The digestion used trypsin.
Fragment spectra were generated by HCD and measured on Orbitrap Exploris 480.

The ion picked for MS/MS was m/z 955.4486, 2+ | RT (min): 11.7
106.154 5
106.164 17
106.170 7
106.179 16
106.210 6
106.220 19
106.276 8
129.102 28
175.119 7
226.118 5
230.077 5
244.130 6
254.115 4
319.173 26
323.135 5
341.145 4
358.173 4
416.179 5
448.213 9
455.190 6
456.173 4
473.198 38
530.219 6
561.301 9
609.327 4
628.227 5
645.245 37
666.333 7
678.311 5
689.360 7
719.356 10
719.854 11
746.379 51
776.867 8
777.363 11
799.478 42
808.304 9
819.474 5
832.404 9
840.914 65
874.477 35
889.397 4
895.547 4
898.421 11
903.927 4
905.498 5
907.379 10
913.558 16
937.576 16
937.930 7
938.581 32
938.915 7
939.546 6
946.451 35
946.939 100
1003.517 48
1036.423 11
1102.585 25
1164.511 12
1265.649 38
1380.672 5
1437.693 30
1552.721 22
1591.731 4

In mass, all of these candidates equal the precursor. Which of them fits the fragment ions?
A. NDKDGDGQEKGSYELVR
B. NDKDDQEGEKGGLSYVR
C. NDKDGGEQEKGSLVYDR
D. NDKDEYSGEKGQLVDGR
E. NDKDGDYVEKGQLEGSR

Best fit: E
b and y ions matched to peaks: 14 for A, 10 for B, 12 for C, 11 for D and 27 for E.

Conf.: 99%
Peak annotations:
175.119: y1
230.077: b2
244.130: DK internal
319.173: y3
341.145: b3-NH3
358.173: b3
416.179: DKDG internal
448.213: y4
455.190: b4-H2O
456.173: b4-NH3
473.198: b4
530.219: b5
561.301: y5
628.227: b6-NH3
645.245: b6
689.360: y6
719.356: y13 2+
719.854: y13 2+ iso1
746.379: y7
776.867: y14 2+
777.363: y14 2+ iso1
808.304: b7
832.404: y15-NH3 2+
840.914: y15 2+
874.477: y8
898.421: y16 2+
907.379: b8
946.451: precursor-H2O 2+
946.939: precursor-NH3 2+
1003.517: y9
1036.423: b9
1102.585: y10
1164.511: b10
1265.649: y11
1380.672: y12
1437.693: y13
1552.721: y14
1591.731: b14